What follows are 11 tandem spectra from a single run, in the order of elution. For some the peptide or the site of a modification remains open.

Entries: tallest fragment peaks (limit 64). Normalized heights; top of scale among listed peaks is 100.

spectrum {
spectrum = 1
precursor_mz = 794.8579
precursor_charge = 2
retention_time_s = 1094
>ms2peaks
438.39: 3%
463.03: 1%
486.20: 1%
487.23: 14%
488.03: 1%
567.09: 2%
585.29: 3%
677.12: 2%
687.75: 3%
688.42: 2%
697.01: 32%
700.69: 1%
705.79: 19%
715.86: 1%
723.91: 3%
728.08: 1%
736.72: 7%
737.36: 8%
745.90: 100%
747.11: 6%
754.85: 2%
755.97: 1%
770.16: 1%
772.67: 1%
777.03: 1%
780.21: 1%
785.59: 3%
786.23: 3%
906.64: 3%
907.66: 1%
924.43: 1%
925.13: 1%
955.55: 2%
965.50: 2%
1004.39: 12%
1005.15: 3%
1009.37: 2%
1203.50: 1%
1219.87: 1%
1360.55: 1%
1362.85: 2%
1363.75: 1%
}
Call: [+229.1629]-SST[+79.9663]PPRQS[+79.9663]PSR
Confidence in the match: low
Not ruled out: [+229.1629]-S[+79.9663]STPPRQS[+79.9663]PSR (very low); [+229.1629]-SS[+79.9663]TPPRQS[+79.9663]PSR (very low); [+229.1629]-SST[+79.9663]PPRQSPS[+79.9663]R (very low)
Too few site-determining ions to place the modification firmly.
Peak assignments (top candidate):
- y8, 1004.39
- b3, 585.29
- y8-H3PO4, 906.64
- b3-H3PO4, 487.23
- b7-H3PO4, 965.50
- p-H3PO4^2, 745.90
- y8-H3PO4 isotope, 907.66

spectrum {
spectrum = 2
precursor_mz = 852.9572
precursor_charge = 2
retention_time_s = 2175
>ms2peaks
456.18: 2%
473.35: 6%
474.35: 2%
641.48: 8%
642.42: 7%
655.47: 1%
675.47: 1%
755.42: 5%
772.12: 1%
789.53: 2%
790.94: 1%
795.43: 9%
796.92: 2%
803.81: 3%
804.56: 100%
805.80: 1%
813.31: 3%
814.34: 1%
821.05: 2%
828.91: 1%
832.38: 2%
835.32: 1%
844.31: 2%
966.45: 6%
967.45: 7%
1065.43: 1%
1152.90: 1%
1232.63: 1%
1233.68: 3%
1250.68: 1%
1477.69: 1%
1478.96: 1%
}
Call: [+229.1629]-PEPSRST[+79.9663]PAPK[+229.1629]
Confidence in the match: medium
Not ruled out: [+229.1629]-PEPSRS[+79.9663]TPAPK[+229.1629] (very low)
Too few site-determining ions to place the modification firmly.
Peak assignments (top candidate):
- y2, 473.35
- y4, 641.48
- y7-H3PO4, 967.45
- b7-H3PO4, 966.45

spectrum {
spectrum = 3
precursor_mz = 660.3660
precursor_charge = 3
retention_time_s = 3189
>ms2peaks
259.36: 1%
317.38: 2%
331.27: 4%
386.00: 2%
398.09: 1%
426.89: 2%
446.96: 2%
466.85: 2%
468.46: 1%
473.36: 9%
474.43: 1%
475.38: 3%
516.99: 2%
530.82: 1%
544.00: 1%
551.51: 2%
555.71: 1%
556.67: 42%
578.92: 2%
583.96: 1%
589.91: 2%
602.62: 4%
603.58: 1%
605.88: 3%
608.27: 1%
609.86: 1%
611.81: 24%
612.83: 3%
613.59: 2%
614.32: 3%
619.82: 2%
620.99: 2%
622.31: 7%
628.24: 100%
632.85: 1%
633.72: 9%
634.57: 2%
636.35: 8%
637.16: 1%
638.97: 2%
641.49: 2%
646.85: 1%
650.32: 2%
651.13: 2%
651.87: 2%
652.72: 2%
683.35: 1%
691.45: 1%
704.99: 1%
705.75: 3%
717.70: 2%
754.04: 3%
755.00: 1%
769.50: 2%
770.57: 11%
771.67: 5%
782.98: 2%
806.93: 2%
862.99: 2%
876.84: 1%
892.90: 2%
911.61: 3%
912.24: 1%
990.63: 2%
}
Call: [+229.1629]-APS[+79.9663]GSPSPISRRTK[+229.1629]
Confidence in the match: very low
Not ruled out: [+229.1629]-APSGS[+79.9663]PSPISRRTK[+229.1629] (very low)
Too few site-determining ions to place the modification firmly.
Peak assignments (top candidate):
- y3, 633.72
- b4, 622.31
- b8, 990.63
- b8-H3PO4^2, 446.96
- y3 isotope, 634.57

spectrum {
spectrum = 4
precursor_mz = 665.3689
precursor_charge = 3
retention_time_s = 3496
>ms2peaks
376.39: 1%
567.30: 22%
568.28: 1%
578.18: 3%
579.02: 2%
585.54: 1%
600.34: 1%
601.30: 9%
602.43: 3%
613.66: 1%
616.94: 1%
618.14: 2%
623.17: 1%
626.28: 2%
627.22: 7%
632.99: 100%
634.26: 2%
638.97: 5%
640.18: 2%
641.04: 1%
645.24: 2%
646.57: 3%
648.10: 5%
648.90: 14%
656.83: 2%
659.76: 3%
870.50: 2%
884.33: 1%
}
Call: [+229.1629]-DEK[+229.1629]GPVAAS[+79.9663]PQK[+229.1629]
Confidence in the match: fairly high
Modified residues: a TMT 6/10/11-plex tag on the N-terminus, a TMT 6/10/11-plex tag on K3, phosphorylation on S9 and a TMT 6/10/11-plex tag on K12
Precursor error: -0.3 ppm
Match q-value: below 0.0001
Peak assignments:
- y3, 601.30
- b7^2, 578.18
- b4-H2O, 870.50
- p-H3PO4^3, 632.99
- p-H2O^3, 659.76
- y3 isotope, 602.43

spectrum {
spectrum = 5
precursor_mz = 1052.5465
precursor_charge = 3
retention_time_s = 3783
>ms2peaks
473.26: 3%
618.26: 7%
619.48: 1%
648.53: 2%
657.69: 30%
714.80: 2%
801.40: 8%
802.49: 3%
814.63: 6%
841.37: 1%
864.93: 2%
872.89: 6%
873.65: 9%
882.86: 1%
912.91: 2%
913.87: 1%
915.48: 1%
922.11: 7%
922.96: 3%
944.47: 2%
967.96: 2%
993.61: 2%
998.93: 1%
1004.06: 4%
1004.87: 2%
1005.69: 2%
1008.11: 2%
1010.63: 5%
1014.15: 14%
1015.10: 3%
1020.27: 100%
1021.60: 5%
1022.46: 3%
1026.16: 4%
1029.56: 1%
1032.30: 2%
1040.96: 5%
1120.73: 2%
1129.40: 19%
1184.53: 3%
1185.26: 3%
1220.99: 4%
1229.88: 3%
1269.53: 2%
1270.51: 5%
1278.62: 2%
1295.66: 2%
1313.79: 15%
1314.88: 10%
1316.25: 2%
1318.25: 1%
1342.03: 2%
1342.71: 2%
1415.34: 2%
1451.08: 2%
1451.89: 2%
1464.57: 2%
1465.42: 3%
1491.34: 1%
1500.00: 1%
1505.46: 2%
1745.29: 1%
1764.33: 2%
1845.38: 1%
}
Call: [+229.1629]-ATTDNS[+79.9663]PSSK[+229.1629]AEDGPAK[+229.1629]EEPK[+229.1629]
Confidence in the match: medium
Not ruled out: [+229.1629]-ATTDNSPS[+79.9663]SK[+229.1629]AEDGPAK[+229.1629]EEPK[+229.1629] (very low); [+229.1629]-ATTDNSPSS[+79.9663]K[+229.1629]AEDGPAK[+229.1629]EEPK[+229.1629] (very low)
Too few site-determining ions to place the modification firmly.
Peak assignments (top candidate):
- y2, 473.26
- y8, 1313.79
- y8^2, 657.69
- y15^2, 1129.40
- y17^2, 1269.53
- b4, 618.26
- b13^2, 922.11
- y17-H3PO4^2, 1220.99
- b6-H3PO4, 801.40
- b13-H3PO4^2, 872.89
- p-H3PO4^3, 1020.27
- b6-H3PO4 isotope, 802.49
- y8 isotope, 1314.88

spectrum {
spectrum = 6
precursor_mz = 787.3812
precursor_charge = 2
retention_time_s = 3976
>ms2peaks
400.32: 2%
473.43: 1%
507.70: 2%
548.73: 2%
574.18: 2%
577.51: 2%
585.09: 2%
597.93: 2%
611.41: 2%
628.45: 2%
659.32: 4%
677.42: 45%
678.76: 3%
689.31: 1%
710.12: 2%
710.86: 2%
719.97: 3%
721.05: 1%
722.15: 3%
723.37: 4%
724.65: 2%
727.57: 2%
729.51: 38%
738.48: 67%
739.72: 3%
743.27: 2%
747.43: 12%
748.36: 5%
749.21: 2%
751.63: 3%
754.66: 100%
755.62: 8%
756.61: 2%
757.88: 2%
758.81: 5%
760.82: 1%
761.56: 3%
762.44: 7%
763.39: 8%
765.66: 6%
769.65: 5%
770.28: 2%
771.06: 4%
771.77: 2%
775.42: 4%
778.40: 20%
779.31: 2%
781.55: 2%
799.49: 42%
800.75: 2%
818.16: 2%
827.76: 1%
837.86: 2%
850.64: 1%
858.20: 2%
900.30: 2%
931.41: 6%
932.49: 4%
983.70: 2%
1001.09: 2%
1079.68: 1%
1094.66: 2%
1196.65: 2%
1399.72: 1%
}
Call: [+229.1629]-GGYS[+79.9663]TPQTLANR
Confidence in the match: low
Not ruled out: [+229.1629]-GGYST[+79.9663]PQTLANR (very low)
Too few site-determining ions to place the modification firmly.
Peak assignments (top candidate):
- y7, 799.49
- y7^2, 400.32
- y8, 900.30
- b5, 775.42
- b5-H3PO4, 677.42
- a5, 747.43
- p-H3PO4^2, 738.48
- p-H2O^2, 778.40

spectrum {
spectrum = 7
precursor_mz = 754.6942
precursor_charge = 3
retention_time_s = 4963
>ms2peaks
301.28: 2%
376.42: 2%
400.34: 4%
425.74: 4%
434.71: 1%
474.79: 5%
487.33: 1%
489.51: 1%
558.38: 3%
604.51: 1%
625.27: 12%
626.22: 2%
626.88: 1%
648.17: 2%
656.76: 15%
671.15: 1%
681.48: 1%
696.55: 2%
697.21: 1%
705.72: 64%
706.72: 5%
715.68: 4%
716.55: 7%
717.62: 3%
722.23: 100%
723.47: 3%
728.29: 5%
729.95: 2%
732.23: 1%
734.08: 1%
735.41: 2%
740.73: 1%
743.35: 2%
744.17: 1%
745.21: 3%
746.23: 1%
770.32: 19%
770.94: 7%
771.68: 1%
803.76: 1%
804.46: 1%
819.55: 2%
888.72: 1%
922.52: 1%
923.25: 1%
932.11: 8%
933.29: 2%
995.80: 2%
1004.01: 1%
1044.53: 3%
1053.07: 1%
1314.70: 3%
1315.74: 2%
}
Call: [+229.1629]-AWAPPASSMADRS[+79.9663]PQPQR
Confidence in the match: high
Modified residues: a TMT 6/10/11-plex tag on the N-terminus and phosphorylation on S13
Precursor error: -0.3 ppm
Peak assignments:
- y3, 400.34
- y5, 625.27
- b3, 558.38
- b11, 1314.70
- b17^2, 1044.53
- y7-H3PO4^2, 425.74
- b13-H3PO4^2, 770.32
- p-H3PO4^3, 722.23
- y5 isotope, 626.22
- b11 isotope, 1315.74

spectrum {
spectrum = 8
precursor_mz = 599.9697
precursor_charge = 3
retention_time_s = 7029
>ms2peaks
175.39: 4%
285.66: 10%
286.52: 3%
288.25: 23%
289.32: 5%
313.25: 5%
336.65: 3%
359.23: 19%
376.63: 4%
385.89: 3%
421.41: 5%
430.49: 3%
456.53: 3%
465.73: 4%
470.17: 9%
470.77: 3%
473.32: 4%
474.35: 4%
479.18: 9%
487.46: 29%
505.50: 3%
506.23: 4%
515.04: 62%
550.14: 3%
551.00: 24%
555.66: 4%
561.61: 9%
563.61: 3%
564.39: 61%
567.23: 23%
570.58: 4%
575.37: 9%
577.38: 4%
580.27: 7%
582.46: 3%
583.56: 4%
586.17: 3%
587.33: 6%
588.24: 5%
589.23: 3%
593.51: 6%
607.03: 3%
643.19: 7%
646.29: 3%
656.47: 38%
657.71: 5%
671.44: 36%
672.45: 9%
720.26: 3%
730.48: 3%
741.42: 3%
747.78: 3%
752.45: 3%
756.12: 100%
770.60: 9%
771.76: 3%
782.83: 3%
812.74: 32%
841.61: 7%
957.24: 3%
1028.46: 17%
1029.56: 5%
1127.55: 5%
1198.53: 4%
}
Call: [+229.1629]-T[+79.9663]DSQSEAVAIQAIR
Confidence in the match: low
Not ruled out: [+229.1629]-TDS[+79.9663]QSEAVAIQAIR (very low); [+229.1629]-TDSQS[+79.9663]EAVAIQAIR (very low)
Too few site-determining ions to place the modification firmly.
Peak assignments (top candidate):
- y2, 288.25
- y3, 359.23
- y4, 487.46
- y6, 671.44
- y7, 770.60
- y7^2, 385.89
- y8, 841.61
- y8^2, 421.41
- y11^2, 593.51
- b4, 741.42
- b6^2, 479.18
- b7, 1028.46
- b7^2, 515.04
- b8, 1127.55
- b8^2, 564.39
- b9, 1198.53
- b10^2, 656.47
- b12^2, 756.12
- b13^2, 812.74
- y5-H2O, 582.46
- b5-H3PO4, 730.48
- b7-H3PO4^2, 465.73
- b9-H3PO4^2, 551.00
- p-H3PO4^3, 567.23
- y6 isotope, 672.45
- y7 isotope, 771.76

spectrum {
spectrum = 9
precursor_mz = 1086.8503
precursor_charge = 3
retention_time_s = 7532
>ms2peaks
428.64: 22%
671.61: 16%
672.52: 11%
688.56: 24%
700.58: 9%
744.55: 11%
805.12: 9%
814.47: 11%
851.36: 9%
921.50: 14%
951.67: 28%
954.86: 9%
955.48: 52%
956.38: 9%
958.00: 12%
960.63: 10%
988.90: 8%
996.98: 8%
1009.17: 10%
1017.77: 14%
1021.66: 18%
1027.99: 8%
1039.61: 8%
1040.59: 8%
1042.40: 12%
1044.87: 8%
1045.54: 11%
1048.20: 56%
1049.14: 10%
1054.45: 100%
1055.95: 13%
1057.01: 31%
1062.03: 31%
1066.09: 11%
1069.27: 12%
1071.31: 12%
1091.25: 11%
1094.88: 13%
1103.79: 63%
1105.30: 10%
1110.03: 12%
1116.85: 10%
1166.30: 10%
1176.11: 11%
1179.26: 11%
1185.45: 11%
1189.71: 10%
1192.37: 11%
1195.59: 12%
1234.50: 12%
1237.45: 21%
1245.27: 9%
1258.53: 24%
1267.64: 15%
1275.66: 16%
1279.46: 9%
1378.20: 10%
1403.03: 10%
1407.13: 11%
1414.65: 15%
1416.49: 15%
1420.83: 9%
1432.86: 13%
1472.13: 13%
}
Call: [+229.1629]-AAQENLNTFGLQTPENMDPNVS[+79.9663]DSK[+229.1629]
Confidence in the match: very low
Not ruled out: [+229.1629]-AAQENLNTFGLQTPENMDPNVSDS[+79.9663]K[+229.1629] (very low); [+229.1629]-AAQENLNTFGLQT[+79.9663]PENMDPNVSDSK[+229.1629] (very low)
Too few site-determining ions to place the modification firmly.
Peak assignments (top candidate):
- y17^2, 1094.88
- b10, 1275.66
- y20^2 or b10-NH3, 1258.53
- p-H3PO4^3, 1054.45

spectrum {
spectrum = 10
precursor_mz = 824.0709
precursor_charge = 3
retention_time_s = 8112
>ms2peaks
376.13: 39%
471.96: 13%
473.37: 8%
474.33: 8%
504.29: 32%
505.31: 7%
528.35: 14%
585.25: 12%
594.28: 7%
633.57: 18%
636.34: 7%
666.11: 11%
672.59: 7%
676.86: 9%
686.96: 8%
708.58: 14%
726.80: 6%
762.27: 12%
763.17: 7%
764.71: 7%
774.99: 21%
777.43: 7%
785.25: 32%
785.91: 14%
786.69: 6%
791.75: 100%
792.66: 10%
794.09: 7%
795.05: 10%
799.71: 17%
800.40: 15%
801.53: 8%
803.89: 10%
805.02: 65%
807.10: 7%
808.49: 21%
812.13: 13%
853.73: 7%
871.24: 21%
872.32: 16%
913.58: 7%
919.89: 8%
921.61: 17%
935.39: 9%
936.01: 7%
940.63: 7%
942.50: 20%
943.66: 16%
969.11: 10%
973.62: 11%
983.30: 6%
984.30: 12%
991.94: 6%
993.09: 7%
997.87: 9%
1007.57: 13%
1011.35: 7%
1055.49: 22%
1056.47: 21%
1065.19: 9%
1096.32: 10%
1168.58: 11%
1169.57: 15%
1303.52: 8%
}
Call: [+42.0106]-AADDK[+229.1629]VAILT[+79.9663]DDEEEQK[+229.1629]
Confidence in the match: high
Modified residues: acetylation on the N-terminus, a TMT 6/10/11-plex tag on K5, phosphorylation on T10 and a TMT 6/10/11-plex tag on K17
Precursor error: -0.8 ppm
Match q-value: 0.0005
Peak assignments:
- y1, 376.13
- y2, 504.29
- y4, 762.27
- y9^2, 708.58
- y10^2, 764.71
- y11^2, 800.40
- b6, 871.24
- b7, 942.50
- b7^2, 471.96
- b8, 1055.49
- b8^2, 528.35
- b9, 1168.58
- b9^2, 585.25
- b15^2, 984.30
- p-H3PO4^3, 791.75
- y2 isotope, 505.31
- y4 isotope, 763.17

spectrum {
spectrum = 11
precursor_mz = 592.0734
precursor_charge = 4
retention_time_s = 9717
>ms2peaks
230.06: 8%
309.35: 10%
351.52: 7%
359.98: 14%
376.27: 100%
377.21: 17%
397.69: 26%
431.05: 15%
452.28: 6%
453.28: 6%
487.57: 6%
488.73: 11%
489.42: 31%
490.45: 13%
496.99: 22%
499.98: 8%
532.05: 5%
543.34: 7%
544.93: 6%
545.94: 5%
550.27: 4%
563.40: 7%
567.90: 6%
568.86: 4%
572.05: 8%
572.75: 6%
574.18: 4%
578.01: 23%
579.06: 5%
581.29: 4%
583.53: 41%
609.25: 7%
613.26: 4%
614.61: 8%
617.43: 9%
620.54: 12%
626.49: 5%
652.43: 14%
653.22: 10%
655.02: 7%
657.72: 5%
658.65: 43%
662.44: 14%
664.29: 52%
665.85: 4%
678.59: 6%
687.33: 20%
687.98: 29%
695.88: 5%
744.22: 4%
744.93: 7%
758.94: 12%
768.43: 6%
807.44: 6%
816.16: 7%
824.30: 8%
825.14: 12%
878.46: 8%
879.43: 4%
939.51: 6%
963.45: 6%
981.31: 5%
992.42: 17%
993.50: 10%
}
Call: [+229.1629]-VS[+79.9663]LPTANPDVSSGITQIK[+229.1629]
Confidence in the match: low
Not ruled out: [+229.1629]-VSLPT[+79.9663]ANPDVSSGITQIK[+229.1629] (low)
Too few site-determining ions to place the modification firmly.
Peak assignments (top candidate):
- y1, 376.27
- y2, 489.42
- y3, 617.43
- y3^2, 309.35
- y4^2, 359.98
- b3, 609.25
- b5, 807.44
- b6, 878.46
- b7, 992.42
- b10^2, 652.43
- b11^2, 695.88
- b14^2, 824.30
- b13-H2O^2, 758.94
- y11^2 or b11-H2O^2, 687.33
- y1 isotope, 377.21
- y2 isotope, 490.45
- b6 isotope, 879.43
- b7 isotope, 993.50

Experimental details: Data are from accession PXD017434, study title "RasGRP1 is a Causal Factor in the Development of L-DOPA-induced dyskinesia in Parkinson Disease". Material from Mus musculus was analysed. Experimental condition: material: striatum; treatment: L-DOPA; extract: phosphopeptide enrichment (Fe-NTA). The sample was digested using trypsin. Spectra from Orbitrap Fusion, fragmentation method CID. MS2 resolution: low (0.5 m/z tolerance).